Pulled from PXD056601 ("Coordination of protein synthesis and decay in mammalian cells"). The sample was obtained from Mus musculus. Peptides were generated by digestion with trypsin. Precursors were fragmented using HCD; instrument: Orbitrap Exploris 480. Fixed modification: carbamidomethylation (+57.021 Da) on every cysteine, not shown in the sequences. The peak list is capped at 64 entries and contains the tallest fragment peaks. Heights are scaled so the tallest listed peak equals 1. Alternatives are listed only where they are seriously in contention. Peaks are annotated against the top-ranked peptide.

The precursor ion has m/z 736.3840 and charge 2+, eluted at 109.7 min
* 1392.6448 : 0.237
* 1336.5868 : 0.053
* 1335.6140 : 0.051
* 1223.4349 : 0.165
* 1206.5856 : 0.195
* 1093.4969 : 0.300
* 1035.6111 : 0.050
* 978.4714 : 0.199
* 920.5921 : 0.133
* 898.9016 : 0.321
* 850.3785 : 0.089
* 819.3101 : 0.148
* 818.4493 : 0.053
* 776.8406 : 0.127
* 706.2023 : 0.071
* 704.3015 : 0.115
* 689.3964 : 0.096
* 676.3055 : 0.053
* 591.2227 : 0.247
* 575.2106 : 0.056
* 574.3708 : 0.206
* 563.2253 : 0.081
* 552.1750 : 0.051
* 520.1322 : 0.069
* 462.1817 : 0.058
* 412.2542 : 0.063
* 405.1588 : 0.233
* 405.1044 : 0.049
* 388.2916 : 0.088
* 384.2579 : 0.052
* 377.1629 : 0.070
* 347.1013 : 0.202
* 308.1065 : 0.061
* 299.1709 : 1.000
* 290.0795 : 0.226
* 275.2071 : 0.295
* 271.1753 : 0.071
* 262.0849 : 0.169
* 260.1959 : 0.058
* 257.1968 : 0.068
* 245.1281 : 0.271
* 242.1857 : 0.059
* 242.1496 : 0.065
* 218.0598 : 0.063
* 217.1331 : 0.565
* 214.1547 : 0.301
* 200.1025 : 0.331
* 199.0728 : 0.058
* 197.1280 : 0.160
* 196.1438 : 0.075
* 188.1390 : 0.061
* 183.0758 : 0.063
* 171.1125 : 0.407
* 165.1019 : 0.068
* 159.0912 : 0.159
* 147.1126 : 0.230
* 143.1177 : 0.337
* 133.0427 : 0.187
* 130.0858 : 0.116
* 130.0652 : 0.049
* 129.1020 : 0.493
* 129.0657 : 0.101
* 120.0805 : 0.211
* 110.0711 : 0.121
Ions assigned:
y1 +K 147.11
y2 +L 260.20
y8 920.59
y9 +D 1035.61
b2 +CE 290.08
b4 +FD 552.18
y1-H2O 129.10
y1-NH3 130.09
y2-H2O 242.19
a1 133.04
a2 262.08
immonium H 110.07
immonium F 120.08
ID: CEFDPLHTVLLK
Confidence: 90%
PTMs: only the fixed ones
Molecular formula: C67H106N16O19S
Theoretical neutral mass: 1470.7541 Da
Share of listed intensity explained: 20%
Bond coverage: 5 of 11
Protein: Cordon-bleu protein-like 1 (Cobll1, Q3UMF0)
Protein's organism: Mus musculus
Observed mass: 1470.753 Da
Likely interfering peptide: VAQIPFCGEIDCEDWIKK/3 at m/z 736.69, with b2 171.11, y2 275.21, b3 299.17, y3 388.29, b4 412.25, y4 574.37, y5 689.40, y7 978.47, y8 1093.50, y9 1206.59, y10 1335.61, y11 1392.64